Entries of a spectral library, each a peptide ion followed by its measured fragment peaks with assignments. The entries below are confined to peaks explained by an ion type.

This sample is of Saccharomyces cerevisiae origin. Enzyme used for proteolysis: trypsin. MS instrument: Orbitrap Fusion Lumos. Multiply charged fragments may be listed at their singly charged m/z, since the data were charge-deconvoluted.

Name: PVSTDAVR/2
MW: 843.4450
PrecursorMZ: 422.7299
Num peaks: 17
187.108 1 internal VS
197.129 12 b2
257.162 2 y2-NH3
274.188 1 y2
284.161 2 b3
304.115 2 internal STD
328.200 1 y3-NH3
345.225 18 y3
375.152 4 internal STDA
460.252 4 y4
561.301 7 y5
630.322 2 y6-H2O
631.308 2 y6-NH3
648.332 100 y6
729.387 5 y7-H2O
747.401 40 y7
844.454 4 precursor
Posterior probability: 99%

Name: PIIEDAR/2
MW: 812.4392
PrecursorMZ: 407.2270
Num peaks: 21
183.150 76 a2
199.181 3 internal II-CO
211.145 21 b2
215.139 1 internal IE-CO
227.176 2 internal II
229.130 5 y2-NH3
243.135 2 internal IE
246.157 81 y2
324.229 2 b3
344.157 4 y3-NH3
358.162 4 internal IED
361.184 10 y3
429.199 1 internal IEDA
472.216 2 y4-H2O
473.200 2 y4-NH3
490.227 19 y4
568.297 1 b5
586.284 3 y5-NH3
603.311 100 y5
716.395 51 y6
813.447 2 precursor
Posterior probability: 99%

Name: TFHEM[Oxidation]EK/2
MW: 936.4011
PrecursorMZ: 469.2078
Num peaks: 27
221.129 75 a2
239.114 2 internal HE-CO
249.123 4 b2
258.146 2 y2-H2O
267.109 7 internal HE
276.156 3 y2
285.135 4 internal FH
359.193 5 y3-CH4SO
368.173 3 b3-H2O
414.145 2 internal HEM[Oxidation]
423.191 8 y3
437.210 8 precursor-CH4SO++
460.203 2 precursor-H2O++
488.235 7 y4-CH4SO
515.227 4 b4
534.224 5 y4-H2O
543.189 6 internal HEM[Oxidation]E
552.235 14 y4
561.205 2 internal FHEM[Oxidation]
598.267 2 b5-CH4SO
625.295 52 y5-CH4SO
662.261 3 b5
671.282 4 y5-H2O
689.293 100 y5
727.305 2 b6-CH4SO
836.363 17 y6
937.412 20 precursor
Posterior probability: 99%

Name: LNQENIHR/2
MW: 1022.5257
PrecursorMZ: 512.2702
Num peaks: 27
200.140 6 a2
211.108 14 b2-NH3
228.134 28 b2
243.109 8 internal NQ
295.151 5 y2-NH3
312.178 39 y2
325.674 5 y5-H2O++
339.166 4 b3-NH3
356.193 6 b3
372.151 5 internal NQE
389.702 20 y6-H2O++
390.194 16 y6-NH3++
398.708 14 y6++
425.263 17 y3
447.214 16 y7-NH3++
455.729 37 y7++
503.758 24 precursor-NH3++
539.306 44 y4
599.280 8 b5
650.338 4 y5-H2O
668.349 76 y5
778.404 4 y6-H2O
779.383 24 y6-NH3
796.408 100 y6
832.396 5 b7-NH3
893.426 14 y7-NH3
910.451 45 y7
Posterior probability: 99%

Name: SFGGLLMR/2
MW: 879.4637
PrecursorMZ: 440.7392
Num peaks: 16
207.113 73 a2
228.135 7 internal GGL
235.108 6 b2
262.119 3 internal FGG
289.133 3 y2-NH3
292.129 1 b3
306.160 3 y2
341.219 3 internal GGLL
349.151 1 b4
402.217 4 y3-NH3
419.244 6 y3
532.329 3 y4
589.350 12 y5
629.344 2 y6-NH3
646.372 100 y6
793.440 3 y7
Posterior probability: 99%